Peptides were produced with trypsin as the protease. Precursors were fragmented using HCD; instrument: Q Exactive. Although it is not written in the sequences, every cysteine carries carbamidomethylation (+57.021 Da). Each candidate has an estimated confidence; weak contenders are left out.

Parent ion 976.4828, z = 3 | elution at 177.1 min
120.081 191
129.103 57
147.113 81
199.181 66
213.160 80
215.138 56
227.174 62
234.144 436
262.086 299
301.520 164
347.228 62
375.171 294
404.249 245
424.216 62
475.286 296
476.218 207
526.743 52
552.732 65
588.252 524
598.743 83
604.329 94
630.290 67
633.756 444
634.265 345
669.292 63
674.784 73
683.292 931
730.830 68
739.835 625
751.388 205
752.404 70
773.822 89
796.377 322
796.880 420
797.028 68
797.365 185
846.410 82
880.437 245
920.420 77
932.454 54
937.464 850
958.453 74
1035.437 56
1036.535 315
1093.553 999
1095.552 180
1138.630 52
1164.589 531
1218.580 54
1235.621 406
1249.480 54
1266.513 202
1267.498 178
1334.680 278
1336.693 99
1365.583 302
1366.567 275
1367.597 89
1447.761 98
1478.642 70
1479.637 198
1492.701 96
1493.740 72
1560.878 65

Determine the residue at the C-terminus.
Lysine, symbol K.

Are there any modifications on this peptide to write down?
Modified: yes (oxidation on M2).

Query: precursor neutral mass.
Result 2926.427 Da; calc: (m/z − 1.00728) × 3.

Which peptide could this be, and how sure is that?
NM[Oxidation]ITGTSQADCAVLIVAAGTGEFEAGISK, strong, 90%

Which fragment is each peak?
937.464  y9
234.144  y2
1365.583  b13
262.086  b2
475.286  y5
375.171  b3
404.249  y4
880.437  y8
476.218  b4
751.388  y7
1266.513  b12
120.081  imm(F)
1095.552  y11
1336.693  y14
604.329  y6
147.113  y1
920.420  b9
1478.642  b14
347.228  y3
129.103  y1-H2O
1035.437  b10
1249.480  b12-NH3

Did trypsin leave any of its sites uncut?
There are none.

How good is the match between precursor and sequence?
Theory gives m/z 976.4757; the error is then +7.3 ppm.